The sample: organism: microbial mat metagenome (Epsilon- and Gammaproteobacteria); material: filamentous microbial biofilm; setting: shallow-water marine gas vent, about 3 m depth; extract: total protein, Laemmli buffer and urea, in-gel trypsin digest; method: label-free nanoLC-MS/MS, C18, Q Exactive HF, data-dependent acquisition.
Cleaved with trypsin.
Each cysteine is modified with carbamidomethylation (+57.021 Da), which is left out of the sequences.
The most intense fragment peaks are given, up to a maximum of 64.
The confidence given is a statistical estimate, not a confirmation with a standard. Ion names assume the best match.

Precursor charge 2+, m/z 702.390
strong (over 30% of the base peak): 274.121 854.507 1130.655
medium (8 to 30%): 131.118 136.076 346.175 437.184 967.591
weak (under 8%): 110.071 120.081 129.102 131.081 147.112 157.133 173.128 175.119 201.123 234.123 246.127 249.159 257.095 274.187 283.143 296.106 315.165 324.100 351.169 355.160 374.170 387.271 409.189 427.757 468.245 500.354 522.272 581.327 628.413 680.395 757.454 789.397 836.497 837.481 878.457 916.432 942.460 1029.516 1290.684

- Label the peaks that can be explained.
  * 175.119 = y1
* 274.187 = y2
* 387.271 = y3
* 500.354 = y4
* 628.413 = y5
* 757.454 = y6
* 854.507 = y7
* 427.757 = y7^2+
* 967.591 = y8
* 1130.655 = y9
* 1290.684 = y10
* 274.121 = b2
* 437.184 = b3
* 836.497 = y7-H2O
* 837.481 = y7-NH3
* 246.127 = a2
* 409.189 = a3
* 296.106 = int(CY-CO)
* 324.100 = int(CY)
* 355.160 = int(PEQ)
* 468.245 = int(IPEQ)
* 581.327 = int(PEQII)
* 680.395 = int(PEQIIV)
* 136.076 = imm. Y

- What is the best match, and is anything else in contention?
  ICYIPEQIIVR
Conf.: almost certain, 99%
Alternative assignments: none in contention

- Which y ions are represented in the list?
  y1, y2, y3, y4, y5, y6, y7, y8, y9 and y10.